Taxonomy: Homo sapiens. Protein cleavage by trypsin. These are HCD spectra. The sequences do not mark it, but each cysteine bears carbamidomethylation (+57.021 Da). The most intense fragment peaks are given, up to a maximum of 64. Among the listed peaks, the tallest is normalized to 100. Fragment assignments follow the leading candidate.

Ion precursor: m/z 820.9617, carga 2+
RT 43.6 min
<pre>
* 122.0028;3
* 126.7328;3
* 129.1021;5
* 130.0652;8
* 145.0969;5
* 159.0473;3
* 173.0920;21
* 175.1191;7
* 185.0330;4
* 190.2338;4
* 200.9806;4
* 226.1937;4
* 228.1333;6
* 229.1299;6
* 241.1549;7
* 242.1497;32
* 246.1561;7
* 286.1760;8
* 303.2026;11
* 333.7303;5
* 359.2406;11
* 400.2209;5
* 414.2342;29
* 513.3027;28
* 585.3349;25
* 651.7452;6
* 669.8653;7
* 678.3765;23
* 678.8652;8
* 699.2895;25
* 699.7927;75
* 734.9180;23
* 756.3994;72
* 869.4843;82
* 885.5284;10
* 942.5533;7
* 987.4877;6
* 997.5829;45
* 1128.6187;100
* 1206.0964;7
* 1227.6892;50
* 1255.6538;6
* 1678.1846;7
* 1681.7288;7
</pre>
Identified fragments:
1128.6187  y10
869.4843  y8
756.3994  y7
1227.6892  y11
997.5829  y9
242.1497  LQ internal
414.2342  b4
513.3027  b5
585.3349  y5
734.9180  y13++
678.3765  y12++
173.0920  b2
359.2406  y3
885.5284  b8
286.1760  b3
246.1561  y2
669.8653  y12-NH3++
175.1191  y1
228.1333  QV internal
229.1299  y2-NH3
145.0969  a2
Hits:
1. TALQVMKLGNPEIAR	confident, 99%
Modified residues: none; Theoretical neutral mass: 1639.9080 Da; Error: +0.5 ppm; Protein match: Cyclin-dependent kinase 4 inhibitor C (CDKN2C, P42773); Location: 40-54; Organism: Homo sapiens; Measured neutral mass: 1639.909 Da